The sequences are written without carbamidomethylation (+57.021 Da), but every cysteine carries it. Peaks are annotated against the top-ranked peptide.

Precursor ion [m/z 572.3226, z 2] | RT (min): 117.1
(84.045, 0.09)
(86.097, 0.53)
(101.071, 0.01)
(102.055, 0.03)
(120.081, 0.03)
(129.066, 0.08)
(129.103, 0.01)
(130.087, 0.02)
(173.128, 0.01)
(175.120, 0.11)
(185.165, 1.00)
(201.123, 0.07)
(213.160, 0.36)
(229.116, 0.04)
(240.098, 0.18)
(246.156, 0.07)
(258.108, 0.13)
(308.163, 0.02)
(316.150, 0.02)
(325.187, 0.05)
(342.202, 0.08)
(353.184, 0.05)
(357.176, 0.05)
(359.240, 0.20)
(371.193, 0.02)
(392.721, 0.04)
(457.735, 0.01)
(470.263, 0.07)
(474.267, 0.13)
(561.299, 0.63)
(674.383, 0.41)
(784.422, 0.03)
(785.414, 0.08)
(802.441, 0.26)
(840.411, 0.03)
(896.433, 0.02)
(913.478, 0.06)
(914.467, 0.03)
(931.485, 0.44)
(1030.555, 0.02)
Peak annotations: 84.045 immonium E-H2O, 86.097 immonium L/I, 101.071 immonium Q, 102.055 immonium E, 173.128 internal IS-CO, 175.120 y1, 185.165 a2, 201.123 internal IS, 213.160 b2, 229.116 internal VE, 240.098 internal EQ-H2O, 246.156 y2, 258.108 internal EQ, 316.150 internal ISD, 342.202 b3, 353.184 internal EQI-H2O, 357.176 internal VEQ, 359.240 y3, 371.193 internal EQI, 392.721 y7-H2O 2+, 457.735 y8-NH3 2+, 470.263 b4, 474.267 y4, 561.299 y5, 674.383 y6, 802.441 y7, 913.478 y8-H2O, 914.467 y8-NH3, 931.485 y8, 1030.555 y9
Proposed peptide: LVEQISDLAR (near certain)
Theoretical neutral mass: 1142.6295 Da; Matched intensity: 93%; Taxon: Helicobacter pylori; Precursor neutral mass: 1142.631 Da

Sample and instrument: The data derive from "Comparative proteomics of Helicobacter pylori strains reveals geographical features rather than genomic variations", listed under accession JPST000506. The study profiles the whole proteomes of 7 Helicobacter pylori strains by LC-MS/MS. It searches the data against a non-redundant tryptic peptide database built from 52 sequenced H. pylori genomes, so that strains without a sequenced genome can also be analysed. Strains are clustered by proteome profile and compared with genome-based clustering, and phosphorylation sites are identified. Experimental condition: organism: Helicobacter pylori. For digestion, trypsin was used.